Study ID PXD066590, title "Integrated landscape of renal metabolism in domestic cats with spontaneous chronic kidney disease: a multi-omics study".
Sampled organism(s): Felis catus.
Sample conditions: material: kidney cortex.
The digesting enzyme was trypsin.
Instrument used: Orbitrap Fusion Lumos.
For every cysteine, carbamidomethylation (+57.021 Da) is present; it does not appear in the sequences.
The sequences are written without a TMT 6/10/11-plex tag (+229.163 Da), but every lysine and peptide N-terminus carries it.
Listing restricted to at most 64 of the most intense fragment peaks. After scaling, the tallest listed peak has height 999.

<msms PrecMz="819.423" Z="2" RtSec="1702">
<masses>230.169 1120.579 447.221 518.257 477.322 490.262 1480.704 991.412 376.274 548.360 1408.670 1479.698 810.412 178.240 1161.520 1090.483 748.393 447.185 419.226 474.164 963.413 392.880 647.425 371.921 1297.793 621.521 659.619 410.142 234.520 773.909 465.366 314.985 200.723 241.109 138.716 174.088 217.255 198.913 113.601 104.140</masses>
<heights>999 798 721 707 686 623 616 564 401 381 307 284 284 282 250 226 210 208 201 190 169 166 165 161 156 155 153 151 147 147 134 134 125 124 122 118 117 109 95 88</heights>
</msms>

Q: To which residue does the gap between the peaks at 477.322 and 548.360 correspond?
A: That is a gap of 71.038, so it matches alanine (A) (residue mass 71.037).

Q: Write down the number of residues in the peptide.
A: A total of 11 residues.

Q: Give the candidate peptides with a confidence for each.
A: GCAPSCEVATK, 99%

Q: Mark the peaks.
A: cleaved tag (230.169), y1 (376.274), a2 (419.226), b2 (447.221), int PSCE (474.164), y2 (477.322), a3 (490.262), b3 (518.257), y3 (548.360), y4 (647.425), parent-H2O^2 (810.412), a7 (963.413), b7 (991.412), b8 (1090.483), y8 (1120.579), b9 (1161.520)